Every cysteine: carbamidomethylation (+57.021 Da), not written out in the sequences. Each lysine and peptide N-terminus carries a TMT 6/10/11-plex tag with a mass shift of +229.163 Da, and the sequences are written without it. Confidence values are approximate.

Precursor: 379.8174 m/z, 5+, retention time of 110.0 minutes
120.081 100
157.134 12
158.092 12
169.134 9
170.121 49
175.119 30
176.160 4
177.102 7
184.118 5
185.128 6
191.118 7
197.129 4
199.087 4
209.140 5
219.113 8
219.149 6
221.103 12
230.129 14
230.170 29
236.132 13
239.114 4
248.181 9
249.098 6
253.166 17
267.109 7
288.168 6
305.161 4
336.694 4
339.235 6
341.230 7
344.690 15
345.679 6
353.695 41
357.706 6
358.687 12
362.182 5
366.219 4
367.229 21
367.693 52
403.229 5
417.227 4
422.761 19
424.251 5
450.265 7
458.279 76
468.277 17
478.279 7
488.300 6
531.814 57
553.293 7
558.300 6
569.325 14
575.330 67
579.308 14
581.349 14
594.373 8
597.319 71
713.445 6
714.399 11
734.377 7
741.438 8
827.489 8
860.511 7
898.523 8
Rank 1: HTEHVFALRPVGFR [99%]
Calculated mass: 1894.0529 Da | Precursor mass error: -1.2 ppm | Matched intensity: 76% | Cleavages seen: 11 of 13 | Protein match: Integrin beta-5 (ITGB5, P18084) | Protein positions: 437-450 | Order not shown by the fragments: V11-F13
Fragment ions:
immonium F: 120.081
y8++: 458.279
b3+: 597.319
y5+: 575.330
y9++: 531.814
b4++: 367.693
y1+: 175.119
cleaved tag: 230.170
b1+: 367.229
y7++: 422.761
b2+: 468.277
y10++: 581.349
b3-H2O+: 579.308
a3+: 569.325
b4-H2O++: 358.687
y1-NH3+: 158.092
int. AL-CO: 157.134
y12++: 714.399
int. PV-CO: 169.134
int. FA: 219.113
y8-NH3+: 898.523
y7-NH3+: 827.489
b4+: 734.377
y4+: 478.279
b2-H2O+: 450.265
int. ALR: 341.230
int. FA-CO: 191.118
int. EH: 267.109
a1+: 339.235
int. EH-H2O: 249.098
y5++: 288.168
int. FALR: 488.300
int. AL: 185.128
y5-NH3+: 558.300
y6-NH3++: 357.706
y3-NH3+: 362.182
b1++: 184.118
b5++: 417.227
int. PV: 197.129
int. EH-CO: 239.114
y6++: 366.219
y2-NH3+: 305.161

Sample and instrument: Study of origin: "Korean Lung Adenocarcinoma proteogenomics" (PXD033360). The sample was obtained from Homo sapiens. Experimental condition: material: lung tissue; clinical group: never-smoker lung adenocarcinoma without EGFR or ALK alteration; extract: tryptic peptides, high-pH reversed-phase fraction, global proteome; fraction: 11. Proteins were proteolysed with trypsin. Mass spectrometer: Q Exactive. Fragmentation method: HCD.